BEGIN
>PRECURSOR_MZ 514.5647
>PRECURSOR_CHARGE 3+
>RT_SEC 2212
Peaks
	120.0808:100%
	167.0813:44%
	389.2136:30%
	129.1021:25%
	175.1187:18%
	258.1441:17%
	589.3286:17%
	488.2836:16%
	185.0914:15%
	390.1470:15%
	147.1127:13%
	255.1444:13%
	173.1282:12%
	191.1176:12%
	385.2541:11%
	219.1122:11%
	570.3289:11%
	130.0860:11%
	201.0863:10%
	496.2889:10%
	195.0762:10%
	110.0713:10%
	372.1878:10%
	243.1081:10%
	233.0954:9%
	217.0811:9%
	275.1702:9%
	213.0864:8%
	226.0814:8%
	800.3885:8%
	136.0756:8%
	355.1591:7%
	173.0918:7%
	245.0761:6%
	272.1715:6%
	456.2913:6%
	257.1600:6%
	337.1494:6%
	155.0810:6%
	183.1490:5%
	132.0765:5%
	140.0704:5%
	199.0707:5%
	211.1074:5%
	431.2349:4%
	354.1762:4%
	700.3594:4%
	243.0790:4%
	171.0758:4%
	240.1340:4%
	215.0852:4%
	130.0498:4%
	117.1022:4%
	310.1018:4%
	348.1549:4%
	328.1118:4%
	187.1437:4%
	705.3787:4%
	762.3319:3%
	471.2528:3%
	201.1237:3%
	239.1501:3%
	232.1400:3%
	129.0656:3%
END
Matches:
* EMFAETDETVNQK	0.90
Chemical formula: C64H100N16O26S | Calculated mass: 1540.6715 Da | Matched intensity: 44% | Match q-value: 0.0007 | Source protein: Triosephosphate isomerase (tpiA, A0A0B6AIL8) | Location: 100-112 | Species: Priestia megaterium | Neutral mass: 1540.672 Da | Residues the ladder does not order: E1-E8
Ion assignments: 120.08 is imm(F), 389.21 is y3, 129.10 is y1-H2O, 258.14 is y2-NH3, 589.33 is y5, 488.28 is y4, 390.15 is b3-H2O, 147.11 is y1, 130.09 is y1-NH3, 372.19 is y3-NH3, 233.10 is a2, 275.17 is y2, 257.16 is y2-H2O, 700.36 is y6-H2O, 243.08 is b2-H2O, 348.15 is internal-FAE, 471.25 is y4-NH3

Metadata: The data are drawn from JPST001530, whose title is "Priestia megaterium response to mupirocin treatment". The biological material was derived from Priestia megaterium NBRC 15308 = ATCC 14581. Sample conditions: strain: NBRC 15308 (ATCC 14581). Digestion protease: trypsin. The instrument was Q Exactive.